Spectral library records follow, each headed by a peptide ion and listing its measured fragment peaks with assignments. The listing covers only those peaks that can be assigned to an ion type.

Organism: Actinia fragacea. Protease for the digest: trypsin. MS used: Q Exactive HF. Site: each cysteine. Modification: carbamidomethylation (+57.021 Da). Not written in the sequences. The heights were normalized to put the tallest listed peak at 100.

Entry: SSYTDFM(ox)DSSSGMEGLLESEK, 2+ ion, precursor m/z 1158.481
- 136.075=100 immonium Y
- 147.112=27 y1
- 276.154=27 y2
- 320.124=62 b3-H2O
- 338.136=20 b3
- 350.101=17 internal M(ox)DS
- 363.186=84 y3
- 410.138=26 internal DFM(ox)
- 474.220=21 y4-H2O
- 492.228=58 y4
- 536.197=33 b5-H2O
- 605.313=100 y5
- 683.259=21 b6-H2O
- 701.275=20 b6
- 775.417=91 y7
- 904.458=28 y8
- 1092.518=55 y10
- 1179.548=69 y11
- 1266.585=78 y12
- 1353.619=72 y13
- 1468.638=95 y14
- 1551.679=22 y15-CH4SO
- 1615.667=32 y15
ID confidence: firm, 99%

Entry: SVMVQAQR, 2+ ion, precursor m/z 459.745
- 101.071=3 immonium Q
- 104.053=19 immonium M
- 112.087=1 immonium R-NH3
- 158.092=3 y1-NH3
- 159.112=100 a2
- 175.118=15 y1
- 187.107=37 b2
- 200.102=2 internal QA
- 203.120=20 internal VM-CO
- 228.133=3 internal VQ
- 231.115=7 internal VM
- 286.150=4 y2-NH3
- 301.174=1 y5++
- 303.176=3 y2
- 318.147=11 b3
- 357.186=3 y3-NH3
- 359.171=3 internal MVQ
- 374.213=14 y3
- 430.208=1 internal MVQA
- 484.260=4 y4-H2O
- 485.243=6 y4-NH3
- 502.270=50 y4
- 584.308=2 y5-NH3
- 601.339=46 y5
- 715.353=2 y6-NH3
- 732.378=92 y6
ID confidence: firm, 99%

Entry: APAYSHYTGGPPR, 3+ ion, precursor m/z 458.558
- 110.071=43 immonium H
- 136.075=87 immonium Y
- 141.102=59 a2
- 169.096=49 b2
- 175.118=28 y1
- 225.097=19 internal SH
- 251.101=9 internal YS
- 301.128=9 internal HY
- 388.159=19 internal YSH
- 426.242=7 y4
- 433.716=9 y8-H2O++
- 434.876=17 y12+++
- 442.719=25 y8++
- 477.231=10 y9-H2O++
- 483.265=59 y5
- 486.235=18 y9++
- 556.248=22 internal PAYSH
- 567.767=23 y10++
- 584.312=100 y6
- 594.279=10 y11-H2O++
- 603.284=46 y11++
- 729.366=21 y7-H2O
- 747.373=65 y7
- 884.429=16 y8
- 971.462=16 y9
ID confidence: firm, 99%

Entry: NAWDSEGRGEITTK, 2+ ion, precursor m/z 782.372
- 129.102=70 y1-H2O
- 130.086=28 y1-NH3
- 147.113=50 y1
- 158.092=66 a2
- 159.091=100 immonium W
- 186.087=54 b2
- 248.160=69 y2
- 349.207=35 y3
- 372.164=40 b3
- 462.292=33 y4
- 539.279=49 y10++
- 689.831=74 y12++
- 773.366=28 p-H2O++
- 773.859=53 p-NH3++
- 861.482=23 y8
- 1077.548=49 y10
- 1102.452=36 b10
- 1192.579=81 y11
- 1215.535=49 b11
- 1316.577=33 b12
- 1378.650=39 y12
ID confidence: firm, 99%